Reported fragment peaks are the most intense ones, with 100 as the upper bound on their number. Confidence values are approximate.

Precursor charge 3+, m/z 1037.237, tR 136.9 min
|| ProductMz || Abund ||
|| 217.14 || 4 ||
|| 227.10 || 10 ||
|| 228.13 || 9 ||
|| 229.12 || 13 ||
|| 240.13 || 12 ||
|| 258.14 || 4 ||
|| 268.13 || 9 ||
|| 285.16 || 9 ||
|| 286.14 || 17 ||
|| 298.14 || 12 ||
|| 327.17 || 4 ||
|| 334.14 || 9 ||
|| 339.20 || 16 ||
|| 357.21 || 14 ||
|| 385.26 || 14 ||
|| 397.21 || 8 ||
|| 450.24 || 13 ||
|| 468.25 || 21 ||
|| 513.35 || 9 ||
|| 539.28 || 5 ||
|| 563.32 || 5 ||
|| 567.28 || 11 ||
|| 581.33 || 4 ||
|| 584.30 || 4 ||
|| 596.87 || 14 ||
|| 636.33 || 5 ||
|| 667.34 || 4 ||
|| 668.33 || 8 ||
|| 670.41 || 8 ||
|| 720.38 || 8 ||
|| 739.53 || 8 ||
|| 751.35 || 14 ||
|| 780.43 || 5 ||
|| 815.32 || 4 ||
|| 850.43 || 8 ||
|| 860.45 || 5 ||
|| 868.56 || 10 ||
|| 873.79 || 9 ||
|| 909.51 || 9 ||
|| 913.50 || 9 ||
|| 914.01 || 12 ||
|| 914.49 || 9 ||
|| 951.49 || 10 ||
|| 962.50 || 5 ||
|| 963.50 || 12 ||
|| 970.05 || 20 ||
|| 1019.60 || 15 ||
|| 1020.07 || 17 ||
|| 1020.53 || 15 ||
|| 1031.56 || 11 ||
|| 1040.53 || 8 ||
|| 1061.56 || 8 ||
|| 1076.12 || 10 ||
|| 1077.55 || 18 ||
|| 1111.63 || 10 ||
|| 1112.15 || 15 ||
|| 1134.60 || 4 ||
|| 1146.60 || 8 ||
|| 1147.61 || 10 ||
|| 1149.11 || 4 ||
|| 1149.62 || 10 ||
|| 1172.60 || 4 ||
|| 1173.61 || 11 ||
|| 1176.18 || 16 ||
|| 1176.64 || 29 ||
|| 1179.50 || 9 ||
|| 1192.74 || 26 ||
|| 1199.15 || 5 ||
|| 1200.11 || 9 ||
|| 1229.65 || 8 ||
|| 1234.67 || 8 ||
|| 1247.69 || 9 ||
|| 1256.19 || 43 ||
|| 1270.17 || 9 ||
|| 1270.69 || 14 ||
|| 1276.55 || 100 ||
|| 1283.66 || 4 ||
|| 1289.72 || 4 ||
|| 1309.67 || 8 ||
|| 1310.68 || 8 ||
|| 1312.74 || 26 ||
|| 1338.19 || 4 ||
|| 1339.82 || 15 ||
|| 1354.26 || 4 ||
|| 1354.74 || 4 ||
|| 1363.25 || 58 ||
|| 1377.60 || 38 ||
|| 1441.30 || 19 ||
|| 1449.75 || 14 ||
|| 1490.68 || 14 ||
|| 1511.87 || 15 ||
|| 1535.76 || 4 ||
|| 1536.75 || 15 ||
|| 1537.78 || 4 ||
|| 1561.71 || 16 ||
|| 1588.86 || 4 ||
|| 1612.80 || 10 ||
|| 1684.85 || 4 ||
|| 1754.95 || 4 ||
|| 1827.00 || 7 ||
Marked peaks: 385.26 is y3 +PIR, 513.35 is y4 +K, 739.53 is y6 +LL, 868.56 is y7 +E, 1192.74 is y11, 596.87 is y11++, 1339.82 is y12 +F, 670.41 is y12++, 1511.87 is y14 +GD, 1754.95 is y16 +DK, 913.50 is y17++ +A, 970.05 is y18++ +L, 1019.60 is y19++ +V, 1076.12 is y20++ +L, 1111.63 is y21++ +A, 1176.18 is y22++ +E, 1256.19 is y23++ +C(+57.02), 1312.74 is y24++ +L, 1441.30 is y27++ +GVT, 229.12 is b2 +EV, 286.14 is b3 +G, 1363.25 is b26++, 1247.69 is y23-NH3++, 1354.26 is y25-H2O++, 268.13 is b3-H2O, 468.25 is b5-H2O, 581.33 is b6-H2O, 1354.74 is b26-NH3++, 258.14 is a3, 1031.56 is precursor-NH3+++, 228.13 is GAV internal, 357.21 is VGVT internal, 914.01 is y17++ iso1
Putative IDs:
* EVGVTLC(+57.02)EALVLADKGDFPGAVELLKPIR, 99%
Calculated mass: 3108.6893 Da
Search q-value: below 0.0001

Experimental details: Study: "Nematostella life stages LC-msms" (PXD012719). Sample species: Nematostella vectensis. Proteolysis: trypsin. Tandem mass spectra were obtained on Q Exactive by means of HCD fragmentation.